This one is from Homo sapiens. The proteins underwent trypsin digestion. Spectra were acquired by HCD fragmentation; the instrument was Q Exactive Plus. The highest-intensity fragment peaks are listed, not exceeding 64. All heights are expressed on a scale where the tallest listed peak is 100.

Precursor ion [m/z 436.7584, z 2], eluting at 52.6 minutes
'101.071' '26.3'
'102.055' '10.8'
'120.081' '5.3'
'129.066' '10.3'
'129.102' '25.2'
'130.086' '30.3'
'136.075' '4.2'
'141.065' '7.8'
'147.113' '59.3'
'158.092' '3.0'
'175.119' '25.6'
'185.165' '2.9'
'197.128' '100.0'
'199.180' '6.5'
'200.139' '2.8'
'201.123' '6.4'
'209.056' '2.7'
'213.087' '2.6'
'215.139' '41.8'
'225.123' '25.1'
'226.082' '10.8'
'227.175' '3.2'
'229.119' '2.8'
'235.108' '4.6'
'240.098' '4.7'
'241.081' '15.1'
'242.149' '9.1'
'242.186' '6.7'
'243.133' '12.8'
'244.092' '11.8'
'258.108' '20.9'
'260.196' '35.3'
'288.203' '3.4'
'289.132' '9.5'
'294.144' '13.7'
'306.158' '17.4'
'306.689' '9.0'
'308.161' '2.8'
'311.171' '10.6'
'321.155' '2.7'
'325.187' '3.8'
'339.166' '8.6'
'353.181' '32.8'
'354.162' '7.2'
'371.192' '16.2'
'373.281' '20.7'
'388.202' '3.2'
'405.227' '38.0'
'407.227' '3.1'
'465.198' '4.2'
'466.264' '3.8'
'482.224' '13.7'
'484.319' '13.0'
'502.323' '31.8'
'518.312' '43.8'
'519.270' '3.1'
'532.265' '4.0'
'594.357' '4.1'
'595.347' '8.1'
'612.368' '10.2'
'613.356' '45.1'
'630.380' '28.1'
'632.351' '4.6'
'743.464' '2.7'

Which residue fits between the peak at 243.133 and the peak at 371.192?
Measured gap 128.059 versus residue mass 128.059: a match to glutamine (Q).

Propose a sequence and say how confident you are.
ELQELLK
Reliability: 85%
Not ruled out: EIQELLK (15%)
I/L variants: identical fragment masses.

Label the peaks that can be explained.
- imm. Q, 101.07
- a1, 102.06
- y1-18, 129.10
- y1-17, 130.09
- y1, 147.11
- int LL-28, 199.18
- a2, 215.14
- b2-18, 225.12
- int LL, 227.18
- int QE-18, 240.10
- int LQ, 242.15
- y2-18, 242.19
- b2, 243.13
- int QE, 258.11
- y2, 260.20
- y5-18^2+, 306.69
- b3-18, 353.18
- b3-17, 354.16
- b3, 371.19
- y3, 373.28
- b4-18, 482.22
- y4, 502.32
- y5-18, 612.37
- y5-17, 613.36
- y5, 630.38
- y6, 743.46

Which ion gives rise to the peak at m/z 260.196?
The signal at m/z 260.196 corresponds to y2, namely the last 2 residues (LK), charge 1+.